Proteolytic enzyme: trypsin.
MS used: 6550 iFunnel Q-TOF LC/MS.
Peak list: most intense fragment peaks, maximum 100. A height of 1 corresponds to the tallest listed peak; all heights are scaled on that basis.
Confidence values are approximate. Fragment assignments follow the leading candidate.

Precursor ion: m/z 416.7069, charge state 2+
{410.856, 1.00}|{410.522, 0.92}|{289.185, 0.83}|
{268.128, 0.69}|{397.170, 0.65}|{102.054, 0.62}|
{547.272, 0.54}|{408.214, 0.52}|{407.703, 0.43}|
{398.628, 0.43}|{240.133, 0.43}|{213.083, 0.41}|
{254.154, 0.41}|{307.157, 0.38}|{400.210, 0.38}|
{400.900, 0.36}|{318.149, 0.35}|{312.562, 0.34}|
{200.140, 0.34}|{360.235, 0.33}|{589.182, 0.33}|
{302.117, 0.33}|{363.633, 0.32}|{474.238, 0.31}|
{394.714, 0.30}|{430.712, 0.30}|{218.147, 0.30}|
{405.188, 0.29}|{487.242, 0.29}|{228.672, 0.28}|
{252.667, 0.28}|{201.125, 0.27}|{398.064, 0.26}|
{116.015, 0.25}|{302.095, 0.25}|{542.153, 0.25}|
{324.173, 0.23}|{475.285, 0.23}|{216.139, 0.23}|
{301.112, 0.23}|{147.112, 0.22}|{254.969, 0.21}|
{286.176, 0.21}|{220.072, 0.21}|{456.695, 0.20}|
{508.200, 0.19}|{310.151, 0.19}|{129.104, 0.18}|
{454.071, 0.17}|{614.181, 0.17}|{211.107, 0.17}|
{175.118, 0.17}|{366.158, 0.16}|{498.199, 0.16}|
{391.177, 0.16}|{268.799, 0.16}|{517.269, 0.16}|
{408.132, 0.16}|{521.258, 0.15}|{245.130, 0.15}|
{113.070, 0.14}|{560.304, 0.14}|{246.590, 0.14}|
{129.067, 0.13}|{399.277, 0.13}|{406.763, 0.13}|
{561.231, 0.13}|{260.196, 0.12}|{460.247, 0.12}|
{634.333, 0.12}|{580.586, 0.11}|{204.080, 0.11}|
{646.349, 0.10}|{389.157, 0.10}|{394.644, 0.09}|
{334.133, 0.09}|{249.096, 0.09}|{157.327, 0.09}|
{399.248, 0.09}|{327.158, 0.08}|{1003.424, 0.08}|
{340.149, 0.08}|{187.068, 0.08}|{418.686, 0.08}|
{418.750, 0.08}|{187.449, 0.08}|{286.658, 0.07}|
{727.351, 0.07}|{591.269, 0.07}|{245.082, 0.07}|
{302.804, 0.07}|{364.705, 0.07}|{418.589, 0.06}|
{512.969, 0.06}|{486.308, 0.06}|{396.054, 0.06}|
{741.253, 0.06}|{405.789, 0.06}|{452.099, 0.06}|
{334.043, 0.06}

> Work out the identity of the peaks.
147.112 y1 +K, 218.147 y2 +A, 289.185 y3 +A, 547.272 y5 +EE, 646.349 y6 +V, 187.068 b2 +EG, 200.140 y2-18, 201.125 y2-17, 400.210 y4-18, 268.128 b3-18, 397.170 b4-18, 102.054 a1, 407.703 prec-18^2+

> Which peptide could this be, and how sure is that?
{"EGVEEAAK": 0.98}

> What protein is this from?
Mitochondrial import inner membrane translocase subunit TIM44 (TIMM44, O43615), residues 147 to 154.

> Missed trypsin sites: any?
No, none.

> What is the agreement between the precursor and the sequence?
m/z calculated: 416.7060. Resulting error: +2.2 ppm.

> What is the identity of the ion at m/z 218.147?
The ion observed at m/z 218.147 is y2. It represents the last 2 residues (AK), charge 1+.